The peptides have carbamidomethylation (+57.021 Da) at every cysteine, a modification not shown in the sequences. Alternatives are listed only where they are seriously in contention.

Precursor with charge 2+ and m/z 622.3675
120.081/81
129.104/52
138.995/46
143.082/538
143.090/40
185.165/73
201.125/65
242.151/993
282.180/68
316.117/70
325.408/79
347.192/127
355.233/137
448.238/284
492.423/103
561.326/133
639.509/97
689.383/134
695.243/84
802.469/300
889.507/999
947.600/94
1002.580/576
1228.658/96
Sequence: [Carbamyl]-VVISLQLTAEK
Posterior probability: 99%
Elemental formula: C55H98N14O18; Error: +1.7 ppm; Explained intensity: 82%; Bond coverage: 8 of 10; Protein: Peroxiredoxin-6 (PRDX6, P30041); Residues: 163-173; Neutral mass: 1242.720 Da; Residues whose order the peaks leave open: A9-K11
Assigned peaks:
120.081/81 none
129.104/52 y1-H2O
138.995/46 none
143.082/538 b1
143.090/40 none
185.165/73 none
201.125/65 internal IS
242.151/993 b2
282.180/68 none
316.117/70 none
325.408/79 none
347.192/127 y3
355.233/137 b3
448.238/284 y4
492.423/103 none
561.326/133 y5
639.509/97 none
689.383/134 y6
695.243/84 none
802.469/300 y7
889.507/999 y8
947.600/94 none
1002.580/576 y9
1228.658/96 none

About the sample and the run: The sample was obtained from Homo sapiens. Experimental condition: run type: fraction series; strain: HEK293; material: cells; dose: 250 µg peptide; fraction: 01. Protein cleavage by trypsin. Dissociation method: HCD.